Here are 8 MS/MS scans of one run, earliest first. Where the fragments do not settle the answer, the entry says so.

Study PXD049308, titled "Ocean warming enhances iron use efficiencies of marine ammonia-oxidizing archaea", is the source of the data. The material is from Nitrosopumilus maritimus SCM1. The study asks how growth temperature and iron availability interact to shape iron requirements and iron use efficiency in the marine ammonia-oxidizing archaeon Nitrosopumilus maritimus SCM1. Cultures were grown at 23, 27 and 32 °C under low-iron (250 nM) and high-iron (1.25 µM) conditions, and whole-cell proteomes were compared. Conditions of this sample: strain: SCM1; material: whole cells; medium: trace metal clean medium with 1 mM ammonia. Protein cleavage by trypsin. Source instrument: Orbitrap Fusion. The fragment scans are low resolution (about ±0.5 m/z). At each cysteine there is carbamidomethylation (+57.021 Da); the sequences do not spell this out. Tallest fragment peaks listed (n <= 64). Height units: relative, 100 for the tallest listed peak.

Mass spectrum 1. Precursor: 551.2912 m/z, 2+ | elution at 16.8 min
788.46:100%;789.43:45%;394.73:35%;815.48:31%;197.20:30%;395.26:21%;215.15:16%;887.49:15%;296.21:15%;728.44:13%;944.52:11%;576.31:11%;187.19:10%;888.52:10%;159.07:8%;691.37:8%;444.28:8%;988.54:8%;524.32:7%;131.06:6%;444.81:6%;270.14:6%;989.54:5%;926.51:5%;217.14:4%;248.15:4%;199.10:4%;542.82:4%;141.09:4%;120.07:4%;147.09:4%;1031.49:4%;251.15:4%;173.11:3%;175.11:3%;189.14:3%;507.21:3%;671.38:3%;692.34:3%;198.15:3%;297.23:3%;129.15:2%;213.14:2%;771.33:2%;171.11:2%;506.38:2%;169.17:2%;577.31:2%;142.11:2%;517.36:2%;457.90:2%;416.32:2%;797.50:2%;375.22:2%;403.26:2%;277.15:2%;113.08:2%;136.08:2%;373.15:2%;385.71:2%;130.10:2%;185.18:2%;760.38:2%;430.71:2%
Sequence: ITVPDCIQR
Probability: 99%
Other contenders: n/a
Modified residues: only the fixed ones | Formula: C46H80N14O15S | Precursor error: +2.7 ppm | Bonds covered: 7 of 8 | Species: Nitrosopumilus maritimus | Observed mass: 1100.568 Da
Fragment assignments: 175.11 y1, 187.19 a2, 197.20 b2-H2O, 215.15 b2, 296.21 b3-H2O, 394.73 y6++, 416.32 y3, 444.28 y7++, 576.31 y4, 577.31 y4 iso1, 691.37 y5, 692.34 y5 iso1, 788.46 y6, 789.43 y6 iso1, 887.49 y7, 888.52 y7 iso1, 988.54 y8, 989.54 y8 iso1

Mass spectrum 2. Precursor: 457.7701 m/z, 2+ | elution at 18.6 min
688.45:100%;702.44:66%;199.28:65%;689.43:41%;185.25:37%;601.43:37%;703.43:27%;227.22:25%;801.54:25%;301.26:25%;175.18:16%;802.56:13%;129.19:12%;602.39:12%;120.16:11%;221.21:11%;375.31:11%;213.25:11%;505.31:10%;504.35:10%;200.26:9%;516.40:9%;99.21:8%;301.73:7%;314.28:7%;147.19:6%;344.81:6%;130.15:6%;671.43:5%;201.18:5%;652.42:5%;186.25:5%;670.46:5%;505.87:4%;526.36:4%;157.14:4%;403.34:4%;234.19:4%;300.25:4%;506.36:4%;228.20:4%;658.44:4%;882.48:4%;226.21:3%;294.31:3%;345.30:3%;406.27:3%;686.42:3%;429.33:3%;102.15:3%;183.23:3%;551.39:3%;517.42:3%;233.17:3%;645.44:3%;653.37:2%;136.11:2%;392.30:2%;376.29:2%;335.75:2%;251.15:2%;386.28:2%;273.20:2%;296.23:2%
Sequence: LISPESLR
Probability: 99%
Other contenders: n/a
Modified residues: none | Formula: C40H71N11O13 | Precursor error: +2.6 ppm | Bonds covered: 6 of 7 | Species: Nitrosopumilus maritimus | Observed mass: 913.526 Da
Fragment assignments: 157.14 y1-H2O, 175.18 y1, 199.28 a2, 227.22 b2, 296.23 b3-H2O, 301.26 y5++, 314.28 b3, 344.81 y6++, 375.31 y3, 376.29 y3 iso1, 504.35 y4, 601.43 y5, 602.39 y5 iso1, 670.46 y6-H2O, 671.43 y6-NH3, 688.45 y6, 689.43 y6 iso1, 801.54 y7, 802.56 y7 iso1

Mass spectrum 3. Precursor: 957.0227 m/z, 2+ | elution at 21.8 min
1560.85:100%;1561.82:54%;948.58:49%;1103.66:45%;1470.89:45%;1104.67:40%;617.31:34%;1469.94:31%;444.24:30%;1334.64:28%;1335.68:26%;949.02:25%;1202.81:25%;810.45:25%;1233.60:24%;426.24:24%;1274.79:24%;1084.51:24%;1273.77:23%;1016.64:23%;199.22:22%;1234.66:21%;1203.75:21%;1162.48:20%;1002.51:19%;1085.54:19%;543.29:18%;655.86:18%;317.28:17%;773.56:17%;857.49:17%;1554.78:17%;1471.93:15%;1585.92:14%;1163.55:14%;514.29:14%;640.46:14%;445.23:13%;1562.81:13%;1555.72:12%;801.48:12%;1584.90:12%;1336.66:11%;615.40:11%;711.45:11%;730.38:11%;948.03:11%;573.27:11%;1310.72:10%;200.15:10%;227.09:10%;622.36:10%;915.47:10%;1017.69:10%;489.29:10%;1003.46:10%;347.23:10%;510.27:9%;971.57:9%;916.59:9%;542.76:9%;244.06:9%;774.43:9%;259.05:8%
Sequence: EAKDPVAVSGSVSAGQIGLK
Probability: 90%
Other contenders: n/a
Modified residues: none | Formula: C82H141N23O29 | Precursor error: +2.2 ppm | Bonds covered: 9 of 19 | Species: Nitrosopumilus maritimus | Observed mass: 1912.031 Da
Fragment assignments: 317.28 y3, 426.24 b4-H2O, 444.24 b4, 615.40 y6, 622.36 b6-H2O, 640.46 b6, 711.45 b7, 773.56 y8, 774.43 y8 iso1, 810.45 b8, 948.03 prec-H2O++, 1016.64 y11, 1017.69 y11 iso1, 1103.66 y12, 1104.67 y12 iso1, 1202.81 y13, 1203.75 y13 iso1, 1273.77 y14, 1469.94 y16, 1584.90 y17, 1585.92 y17 iso1

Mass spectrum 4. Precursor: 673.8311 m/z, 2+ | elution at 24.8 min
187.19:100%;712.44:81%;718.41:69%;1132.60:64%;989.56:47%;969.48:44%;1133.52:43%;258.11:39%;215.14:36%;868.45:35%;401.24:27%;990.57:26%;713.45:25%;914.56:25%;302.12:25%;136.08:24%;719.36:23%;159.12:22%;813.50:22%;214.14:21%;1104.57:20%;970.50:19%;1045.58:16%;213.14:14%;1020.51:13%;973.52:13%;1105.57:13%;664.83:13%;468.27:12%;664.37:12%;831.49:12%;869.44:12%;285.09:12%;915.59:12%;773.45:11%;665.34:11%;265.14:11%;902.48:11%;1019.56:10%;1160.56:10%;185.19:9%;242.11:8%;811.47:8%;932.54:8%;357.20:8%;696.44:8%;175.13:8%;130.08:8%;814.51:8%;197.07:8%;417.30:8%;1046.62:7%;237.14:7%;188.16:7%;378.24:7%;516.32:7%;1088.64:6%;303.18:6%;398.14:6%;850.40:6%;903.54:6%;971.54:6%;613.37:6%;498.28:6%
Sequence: WDMTTPVVNGAR
Probability: 99%
Other contenders: n/a
Modified residues: none | Formula: C58H91N17O18S | Precursor error: +2.1 ppm | Bonds covered: 9 of 11 | Species: Nitrosopumilus maritimus | Observed mass: 1345.648 Da
Fragment assignments: 175.13 y1, 302.12 b2, 303.18 y3, 357.20 y7++, 417.30 y4, 498.28 y5-H2O, 516.32 y5, 664.83 prec-H2O++, 712.44 y7, 713.45 y7 iso1, 813.50 y8, 814.51 y8 iso1, 831.49 b7, 902.48 a8, 914.56 y9, 915.59 y9 iso1, 1045.58 y10, 1046.62 y10 iso1, 1160.56 y11

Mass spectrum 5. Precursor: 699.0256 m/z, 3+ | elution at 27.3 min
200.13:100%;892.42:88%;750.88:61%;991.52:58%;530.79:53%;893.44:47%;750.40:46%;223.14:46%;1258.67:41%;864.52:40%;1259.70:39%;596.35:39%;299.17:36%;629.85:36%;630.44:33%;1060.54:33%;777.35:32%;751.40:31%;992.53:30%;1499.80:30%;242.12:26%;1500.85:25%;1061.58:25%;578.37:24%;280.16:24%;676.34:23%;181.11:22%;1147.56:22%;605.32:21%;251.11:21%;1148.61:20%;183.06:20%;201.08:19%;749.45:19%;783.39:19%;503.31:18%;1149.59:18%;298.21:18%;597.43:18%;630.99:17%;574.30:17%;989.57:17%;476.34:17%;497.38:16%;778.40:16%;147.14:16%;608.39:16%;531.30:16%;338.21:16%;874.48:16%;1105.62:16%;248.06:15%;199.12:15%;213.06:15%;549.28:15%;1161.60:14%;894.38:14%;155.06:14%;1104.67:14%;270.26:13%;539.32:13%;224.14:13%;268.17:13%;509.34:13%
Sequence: AQVPTVPGSPGLVDTAEEAEK
Probability: 99%
Other contenders: n/a
Modified residues: none | Formula: C90H147N23O34 | Precursor error: +3.3 ppm | Bonds covered: 13 of 20 | Species: Nitrosopumilus maritimus | Observed mass: 2094.055 Da
Fragment assignments: 147.14 y1, 183.06 b2-NH3, 200.13 b2, 299.17 b3, 476.34 y4, 497.38 b5, 578.37 b6-H2O, 596.35 b6, 597.43 b6 iso1, 605.32 y5, 629.85 y12++, 676.34 y6, 750.40 b8 or y15++, 777.35 y7, 778.40 y7 iso1, 892.42 y8, 893.44 y8 iso1, 991.52 y9, 992.53 y9 iso1, 1104.67 b12, 1161.60 y11, 1258.67 y12, 1259.70 y12 iso1, 1499.80 y15, 1500.85 y15 iso1

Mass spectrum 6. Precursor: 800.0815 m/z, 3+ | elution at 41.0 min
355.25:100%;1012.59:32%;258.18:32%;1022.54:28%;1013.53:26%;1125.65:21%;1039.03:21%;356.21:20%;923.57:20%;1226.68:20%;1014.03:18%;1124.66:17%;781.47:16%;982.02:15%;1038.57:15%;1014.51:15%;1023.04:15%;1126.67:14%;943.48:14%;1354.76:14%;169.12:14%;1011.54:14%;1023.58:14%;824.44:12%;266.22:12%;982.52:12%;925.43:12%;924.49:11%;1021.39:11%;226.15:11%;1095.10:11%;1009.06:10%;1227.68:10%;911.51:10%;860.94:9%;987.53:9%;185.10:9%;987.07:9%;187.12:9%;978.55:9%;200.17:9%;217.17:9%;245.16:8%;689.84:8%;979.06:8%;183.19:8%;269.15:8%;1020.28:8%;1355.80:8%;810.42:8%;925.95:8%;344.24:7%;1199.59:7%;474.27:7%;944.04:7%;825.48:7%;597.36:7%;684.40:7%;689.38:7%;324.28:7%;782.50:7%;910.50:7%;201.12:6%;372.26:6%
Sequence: DKLGINEVDKFLAAQAGDSAPPAA
Probability: 60%
Other contenders: anything else 40%
Observed mass: 2397.223 Da
Fragment assignments: 226.15 b2-H2O, 258.18 y3, 355.25 y4, 356.21 y4 iso1, 943.48 b18++, 987.07 b19++, 1012.59 y21-H2O++, 1021.39 y21++, 1022.54 b20++, 1354.76 b12-H2O, 1355.80 b12-H2O iso1

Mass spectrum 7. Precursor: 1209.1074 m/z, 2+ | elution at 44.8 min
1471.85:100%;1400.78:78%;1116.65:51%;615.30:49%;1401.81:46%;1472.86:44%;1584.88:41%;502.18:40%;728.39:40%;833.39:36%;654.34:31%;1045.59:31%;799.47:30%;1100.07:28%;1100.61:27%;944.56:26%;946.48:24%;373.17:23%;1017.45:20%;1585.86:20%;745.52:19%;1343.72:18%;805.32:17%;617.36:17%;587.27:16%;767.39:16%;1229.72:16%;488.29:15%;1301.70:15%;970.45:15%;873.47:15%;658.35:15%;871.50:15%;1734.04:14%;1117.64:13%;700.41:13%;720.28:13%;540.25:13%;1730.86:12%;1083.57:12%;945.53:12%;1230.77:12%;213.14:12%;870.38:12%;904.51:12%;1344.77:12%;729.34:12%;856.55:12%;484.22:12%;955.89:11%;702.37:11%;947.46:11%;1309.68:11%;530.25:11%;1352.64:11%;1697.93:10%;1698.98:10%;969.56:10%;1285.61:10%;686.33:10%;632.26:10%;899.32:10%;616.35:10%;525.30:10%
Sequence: AFPDCELIAGNIATAQGAEDLIK
Probability: 99%
Other contenders: n/a
Modified residues: only the fixed ones | Formula: C105H169N27O36S | Precursor error: +2.4 ppm | Bonds covered: 15 of 22 | Species: Nitrosopumilus maritimus | Observed mass: 2416.200 Da
Fragment assignments: 373.17 y3, 488.29 y4, 615.30 y12++, 617.36 y5, 702.37 b6-H2O, 720.28 b6, 728.39 y7-NH3, 729.34 y7-NH3 iso1, 745.52 y7, 805.32 a7, 833.39 b7, 856.55 y8-NH3, 873.47 y8, 944.56 y9, 945.53 y9 iso1, 946.48 b8, 947.46 b8 iso1, 1017.45 b9, 1045.59 y10, 1100.07 y21++, 1116.65 y11, 1117.64 y11 iso1, 1229.72 y12, 1230.77 y12 iso1, 1301.70 b12, 1343.72 y13, 1344.77 y13 iso1, 1400.78 y14, 1401.81 y14 iso1, 1471.85 y15, 1472.86 y15 iso1, 1584.88 y16, 1585.86 y16 iso1, 1697.93 y17, 1698.98 y17 iso1

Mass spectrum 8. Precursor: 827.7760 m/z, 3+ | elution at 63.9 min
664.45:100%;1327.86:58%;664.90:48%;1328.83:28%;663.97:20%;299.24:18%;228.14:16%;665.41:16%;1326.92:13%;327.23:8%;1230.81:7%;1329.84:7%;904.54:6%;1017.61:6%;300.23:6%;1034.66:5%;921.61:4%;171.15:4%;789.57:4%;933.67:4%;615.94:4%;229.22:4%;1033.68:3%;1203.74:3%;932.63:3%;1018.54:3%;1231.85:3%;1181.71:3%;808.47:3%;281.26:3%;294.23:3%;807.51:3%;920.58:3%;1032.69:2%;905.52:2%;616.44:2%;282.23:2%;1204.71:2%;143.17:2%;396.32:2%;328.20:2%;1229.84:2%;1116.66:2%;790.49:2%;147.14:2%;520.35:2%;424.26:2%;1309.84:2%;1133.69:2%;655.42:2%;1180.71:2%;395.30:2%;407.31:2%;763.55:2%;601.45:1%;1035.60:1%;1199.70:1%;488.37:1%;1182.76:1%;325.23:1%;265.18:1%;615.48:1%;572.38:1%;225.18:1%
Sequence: EYPKDFIQTGVSVIDGMITLVR
Probability: 90%
Other contenders: n/a
Modified residues: none | Formula: C112H181N27O34S | Precursor error: +3.1 ppm | Bonds covered: 3 of 21 | Species: Nitrosopumilus maritimus | Observed mass: 2480.306 Da
Fragment assignments: 616.44 b5-NH3, 904.54 y8, 905.52 y8 iso1, 1017.61 y9, 1018.54 y9 iso1, 1203.74 y11, 1204.71 y11 iso1